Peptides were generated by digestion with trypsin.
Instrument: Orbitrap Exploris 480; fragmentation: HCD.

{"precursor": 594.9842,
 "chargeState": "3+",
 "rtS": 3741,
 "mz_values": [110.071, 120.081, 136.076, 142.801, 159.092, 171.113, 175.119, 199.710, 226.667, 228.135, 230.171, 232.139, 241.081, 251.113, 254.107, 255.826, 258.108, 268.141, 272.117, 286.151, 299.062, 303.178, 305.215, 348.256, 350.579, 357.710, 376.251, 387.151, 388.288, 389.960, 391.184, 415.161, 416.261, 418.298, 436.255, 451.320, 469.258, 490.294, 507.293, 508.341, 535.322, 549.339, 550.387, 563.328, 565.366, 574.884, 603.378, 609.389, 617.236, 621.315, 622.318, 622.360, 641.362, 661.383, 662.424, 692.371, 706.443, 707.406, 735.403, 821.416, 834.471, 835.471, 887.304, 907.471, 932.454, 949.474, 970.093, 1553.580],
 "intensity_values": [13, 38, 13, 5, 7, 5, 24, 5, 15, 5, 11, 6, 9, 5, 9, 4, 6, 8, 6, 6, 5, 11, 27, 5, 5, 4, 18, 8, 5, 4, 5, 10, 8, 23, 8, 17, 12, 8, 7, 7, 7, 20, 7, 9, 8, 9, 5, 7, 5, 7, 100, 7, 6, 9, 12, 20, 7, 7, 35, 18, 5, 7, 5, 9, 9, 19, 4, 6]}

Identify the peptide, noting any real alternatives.
(tmtpro)-AMDLVQEEFLQR [99%]

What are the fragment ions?
- 120.081: F immonium
- 175.119: y1+
- 228.135: VQ internal
- 258.108: QE internal
- 286.151: y2-NH3+
- 303.178: y2+
- 305.215: cleaved tag
- 348.256: a1+
- 376.251: b1+
- 387.151: QEE internal
- 416.261: y3+
- 507.293: b2+
- 563.328: y4+
- 622.318: b3+
- 692.371: y5+
- 707.406: a4+
- 735.403: b4+
- 821.416: y6+
- 834.471: b5+
- 932.454: y7-NH3+
- 949.474: y7+

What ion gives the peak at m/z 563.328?
The identity of the m/z 563.328 peak is y4+: the last 4 residues (FLQR), charge 1+.

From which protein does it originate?
MYG1 exonuclease (MYG1, Q9HB07), residues 220 to 231.

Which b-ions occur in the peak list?
b1, b2, b3, b4 and b5.

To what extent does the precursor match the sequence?
Compared with the calculated m/z (594.9842), the error amounts to +0.1 ppm.